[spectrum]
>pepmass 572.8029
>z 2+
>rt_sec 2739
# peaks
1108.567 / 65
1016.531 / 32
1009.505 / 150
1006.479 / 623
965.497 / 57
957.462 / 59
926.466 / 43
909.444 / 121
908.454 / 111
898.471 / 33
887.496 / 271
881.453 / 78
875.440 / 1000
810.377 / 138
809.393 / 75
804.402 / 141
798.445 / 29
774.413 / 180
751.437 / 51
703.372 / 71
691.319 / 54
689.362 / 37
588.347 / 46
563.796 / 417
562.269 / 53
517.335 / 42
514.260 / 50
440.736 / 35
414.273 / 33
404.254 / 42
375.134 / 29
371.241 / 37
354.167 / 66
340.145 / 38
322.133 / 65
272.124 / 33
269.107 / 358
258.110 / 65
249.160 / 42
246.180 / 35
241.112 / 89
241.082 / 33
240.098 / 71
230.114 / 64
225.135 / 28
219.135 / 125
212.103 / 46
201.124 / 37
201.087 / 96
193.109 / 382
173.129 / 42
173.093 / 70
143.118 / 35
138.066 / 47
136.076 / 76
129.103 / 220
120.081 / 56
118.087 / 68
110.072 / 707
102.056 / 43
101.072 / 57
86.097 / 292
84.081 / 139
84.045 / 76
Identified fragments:
ion	m/z
E-18 immonium	84.045
L/I immonium	86.097
a1	101.072
E immonium	102.056
y1	118.087
y2-18	201.124
y2	219.135
a2	230.114
b2-18	240.098
b2-17	241.082
b2	258.110
b3-17	354.167
b9(2+)	514.260
p-18(2+)	563.796
y5	588.347
y6	703.372
y7	774.413
b7-18	809.393
b7-17	810.377
y8	887.496
a8	898.471
b8-18	908.454
b8-17	909.444
b8	926.466
b9-18	1009.505
y9	1016.531
Best hit: QELADRNVTV
Match confidence: 0.99
Other possibilities: nothing close
Mods: none
Calculated mass: 1143.5884 Da
Precursor error: +2.5 ppm
Explained intensity: 35%
Backbone bonds with an ion: 7 of 9

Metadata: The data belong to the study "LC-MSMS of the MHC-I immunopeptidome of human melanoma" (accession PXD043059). Biological source: Homo sapiens. Recorded for this sample: extract: MHC class I immunoprecipitated peptides. Protease digestion: not performed. Tandem mass spectra were obtained on orbitrap.